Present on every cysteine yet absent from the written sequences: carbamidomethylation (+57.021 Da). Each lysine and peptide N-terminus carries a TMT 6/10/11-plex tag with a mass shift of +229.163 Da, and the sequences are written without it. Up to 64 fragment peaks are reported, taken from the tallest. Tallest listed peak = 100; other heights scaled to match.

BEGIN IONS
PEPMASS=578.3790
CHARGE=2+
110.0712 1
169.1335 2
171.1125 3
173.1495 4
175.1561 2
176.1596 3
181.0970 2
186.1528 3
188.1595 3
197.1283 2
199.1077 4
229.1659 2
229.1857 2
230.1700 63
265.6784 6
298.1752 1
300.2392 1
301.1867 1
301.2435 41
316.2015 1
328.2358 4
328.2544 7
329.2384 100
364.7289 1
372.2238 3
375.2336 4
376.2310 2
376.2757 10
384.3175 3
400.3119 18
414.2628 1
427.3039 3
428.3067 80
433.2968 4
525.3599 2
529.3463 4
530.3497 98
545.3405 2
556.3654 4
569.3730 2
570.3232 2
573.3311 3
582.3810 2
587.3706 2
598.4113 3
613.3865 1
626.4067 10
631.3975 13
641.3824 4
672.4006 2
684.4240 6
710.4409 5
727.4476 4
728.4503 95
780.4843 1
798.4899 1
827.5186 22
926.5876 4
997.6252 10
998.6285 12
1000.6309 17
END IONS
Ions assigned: y(1) 376.2757; y(2) 433.2968; y(3) 530.3497; y(4) 631.3975; y(4)^2 316.2015; y(5) 728.4503; y(5)^2 364.7289; y(6) 827.5186; y(6)^2 414.2628; b(1) 329.2384; b(2) 428.3067; b(3) 525.3599; b(4) 626.4067; b(6) 780.4843; y(4)-18 613.3865; y(5)-18 710.4409; a(1) 301.2435; a(2) 400.3119; a(4) 598.4113; p-18^2 569.3730; int. VP-28 169.1335; int. PT-28 171.1125; int. PT-18 181.0970; int. VP 197.1283; int. PT 199.1077; int. VPT 298.1752; tag ion 230.1700
Peptide call: VVPTPGK
Estimated confidence: 0.99
PTMs: only the fixed ones
Molecular formula: C48[13C]8H96N10[15N]2O13
Calculated mass: 1154.7429 Da
Error: +0.5 ppm
Measured neutral mass: 1154.743 Da
Residues the ladder does not order: none

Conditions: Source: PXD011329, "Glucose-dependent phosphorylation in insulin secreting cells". The sample was taken from Rattus norvegicus. The sample: strain: INS-1E; material: cell lysate; medium: Krebs-Ringer bicarbonate HEPES buffer; multiplexed conditions: high glucose 16.7 mM and low glucose 2.5 mM at 5, 30 and 60 min. The proteins had been digested by trypsin. What were the spectra measured on? LTQ Orbitrap Elite.